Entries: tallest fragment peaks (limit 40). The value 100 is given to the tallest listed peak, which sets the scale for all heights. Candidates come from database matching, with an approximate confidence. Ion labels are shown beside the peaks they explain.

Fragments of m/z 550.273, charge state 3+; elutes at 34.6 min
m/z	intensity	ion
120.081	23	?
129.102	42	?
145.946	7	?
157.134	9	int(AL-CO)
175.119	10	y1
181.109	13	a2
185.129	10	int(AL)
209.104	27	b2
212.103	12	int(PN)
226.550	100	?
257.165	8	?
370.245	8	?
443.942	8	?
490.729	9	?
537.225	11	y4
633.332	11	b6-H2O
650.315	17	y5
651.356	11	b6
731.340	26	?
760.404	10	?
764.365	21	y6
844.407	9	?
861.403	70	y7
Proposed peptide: HALESLHPNIAC(cam)MR
Reliability: 0.99
Mods: carbamidomethylation on C12; Elemental formula: C69H113N23O20S2; Monoisotopic mass: 1647.7974 Da; Backbone bonds with an ion: 7 of 13; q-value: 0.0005; Protein: Phospholipase (FOMPIDRAFT_1039435, S8ER13); Residues the ladder does not order: H1-A2, L3-L6, A11-M13

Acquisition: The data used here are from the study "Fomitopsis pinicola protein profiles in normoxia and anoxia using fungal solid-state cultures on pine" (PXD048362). Organism of origin: Fomitopsis pinicola. Protease: trypsin. Instrument = Orbitrap Exploris 480.